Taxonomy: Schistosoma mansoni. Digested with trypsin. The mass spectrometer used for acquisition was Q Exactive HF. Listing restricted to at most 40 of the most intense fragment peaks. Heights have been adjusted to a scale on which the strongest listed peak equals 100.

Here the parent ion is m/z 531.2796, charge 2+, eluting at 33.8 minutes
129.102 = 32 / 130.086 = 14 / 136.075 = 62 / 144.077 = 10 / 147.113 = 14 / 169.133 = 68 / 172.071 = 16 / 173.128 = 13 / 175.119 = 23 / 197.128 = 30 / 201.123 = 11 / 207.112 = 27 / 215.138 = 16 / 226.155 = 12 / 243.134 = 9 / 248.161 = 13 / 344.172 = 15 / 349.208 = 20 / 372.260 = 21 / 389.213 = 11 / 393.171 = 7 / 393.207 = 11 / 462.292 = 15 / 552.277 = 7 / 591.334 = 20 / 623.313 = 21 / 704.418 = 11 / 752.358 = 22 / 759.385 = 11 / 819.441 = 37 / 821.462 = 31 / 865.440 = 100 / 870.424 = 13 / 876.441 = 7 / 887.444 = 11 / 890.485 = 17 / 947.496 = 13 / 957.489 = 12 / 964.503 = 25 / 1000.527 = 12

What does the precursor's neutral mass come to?
By the relation M = (m/z − 1.00728) × 2, M is 1060.545 Da.

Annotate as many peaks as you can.
y1 147.113; y2 248.161; y3 349.208; y4 462.292; y5 591.334; y6 704.418; y7 819.441; y8 890.485; y9 947.496; b2 172.071; y1-H2O 129.102; y1-NH3 130.086; a2 144.077

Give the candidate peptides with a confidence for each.
NGADLEITTK 90%
Probable second peptide in the scan: AYQEVLQEEEPKK/3 at m/z 530.94, with y3 372.260; y6 759.385; y7 887.444; y8 1000.527